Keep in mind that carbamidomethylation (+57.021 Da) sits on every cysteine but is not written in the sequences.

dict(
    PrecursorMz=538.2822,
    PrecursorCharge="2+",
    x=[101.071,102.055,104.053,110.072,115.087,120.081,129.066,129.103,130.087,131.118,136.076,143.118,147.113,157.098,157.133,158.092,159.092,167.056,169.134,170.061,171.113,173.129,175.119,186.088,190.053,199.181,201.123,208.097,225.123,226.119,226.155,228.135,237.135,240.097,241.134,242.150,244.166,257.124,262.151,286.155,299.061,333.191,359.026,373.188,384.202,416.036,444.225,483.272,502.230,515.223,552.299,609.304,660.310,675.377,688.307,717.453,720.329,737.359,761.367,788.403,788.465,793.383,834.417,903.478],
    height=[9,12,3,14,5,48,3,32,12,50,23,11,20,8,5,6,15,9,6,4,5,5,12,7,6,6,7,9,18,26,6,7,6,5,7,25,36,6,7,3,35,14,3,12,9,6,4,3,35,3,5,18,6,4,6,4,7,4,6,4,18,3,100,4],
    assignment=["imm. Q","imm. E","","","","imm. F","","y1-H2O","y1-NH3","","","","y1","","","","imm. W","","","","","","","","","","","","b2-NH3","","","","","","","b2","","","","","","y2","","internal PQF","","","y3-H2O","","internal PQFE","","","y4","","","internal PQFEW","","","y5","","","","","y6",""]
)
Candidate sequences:
1. LQPQFEWK, 98%
Modifications: none | Calculated monoisotopic mass: 1074.5498 Da | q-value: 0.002 | Protein match: glucose-6-phosphate 1-epimerase (Tb04.2L9.540, Q581U5) | Position in protein: 273-280 | Taxon: Trypanosoma brucei | Neutral mass: 1074.550 Da | Order not shown by the fragments: L1-Q2, F5-E6

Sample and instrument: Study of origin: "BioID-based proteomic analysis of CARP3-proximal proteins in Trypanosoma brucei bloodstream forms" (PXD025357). The sample was obtained from Trypanosoma brucei. BioID streptavidin enrichment; short SDS-PAGE single band, reduction, alkylation, in-gel trypsin digest; nanoLC C18 108 min gradient on Q Exactive, positive mode, top-12 data-dependent HCD. Conditions of this sample: material: cells; time: bloodstream form. The enzyme used for digestion was trypsin. The instrument was Q Exactive. Processing: isotope clusters collapsed and converted to charge 1; other peaks left as measured.